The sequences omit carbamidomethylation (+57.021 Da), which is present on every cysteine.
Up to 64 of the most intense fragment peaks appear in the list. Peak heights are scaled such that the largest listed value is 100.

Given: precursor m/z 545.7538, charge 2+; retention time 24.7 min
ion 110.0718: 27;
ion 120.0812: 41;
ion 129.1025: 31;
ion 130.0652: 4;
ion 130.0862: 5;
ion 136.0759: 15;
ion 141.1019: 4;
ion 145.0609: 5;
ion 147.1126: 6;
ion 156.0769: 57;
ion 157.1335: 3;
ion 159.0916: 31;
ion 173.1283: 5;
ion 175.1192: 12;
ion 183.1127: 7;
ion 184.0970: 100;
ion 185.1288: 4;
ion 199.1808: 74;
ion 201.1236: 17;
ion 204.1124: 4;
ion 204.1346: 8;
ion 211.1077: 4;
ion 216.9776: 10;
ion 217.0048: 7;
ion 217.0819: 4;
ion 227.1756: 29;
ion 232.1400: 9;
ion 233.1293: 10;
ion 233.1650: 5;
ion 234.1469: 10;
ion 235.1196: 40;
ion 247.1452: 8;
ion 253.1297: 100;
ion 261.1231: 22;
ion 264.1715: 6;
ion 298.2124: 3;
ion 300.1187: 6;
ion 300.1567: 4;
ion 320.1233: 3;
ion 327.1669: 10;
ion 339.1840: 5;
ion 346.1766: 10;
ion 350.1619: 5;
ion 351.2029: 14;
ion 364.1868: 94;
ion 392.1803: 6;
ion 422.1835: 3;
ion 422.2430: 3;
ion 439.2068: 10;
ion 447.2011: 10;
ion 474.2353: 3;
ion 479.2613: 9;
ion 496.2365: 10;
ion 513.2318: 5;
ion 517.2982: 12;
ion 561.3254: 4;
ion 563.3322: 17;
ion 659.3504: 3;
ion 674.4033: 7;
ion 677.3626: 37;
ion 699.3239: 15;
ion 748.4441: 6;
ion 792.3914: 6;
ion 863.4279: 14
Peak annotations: 156.0769 is y(1) | 253.1297 is y(2) | 439.2068 is y(3) | 699.3239 is y(5) | 350.1619 is y(5)(2+) | 392.1803 is b(2) | 235.1196 is y(2)-H2O | 201.1236 is a(1) | 364.1868 is a(2) | 447.2011 is int. PYW | 110.0718 is imm H | 136.0759 is imm Y | 159.0916 is imm W
Rank 1: K(+100.02)YPYWPH (prob. 90%)
PTMs: succinylation on K1
Chemical formula: C55H67N11O13
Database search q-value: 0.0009
Protein's organism: Mus musculus
Observed mass: 1089.493 Da

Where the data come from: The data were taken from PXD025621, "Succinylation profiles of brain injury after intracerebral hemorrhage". The sample analysed here came from Mus musculus. The sample: strain: C57BL/6; material: brain tissue; treatment: sham (saline injection); time: 3 days after surgery; extract: succinyllysine-enriched peptides. Peptides were produced with trypsin as the protease. The spectra come from Q Exactive HF, and fragmentation was by HCD.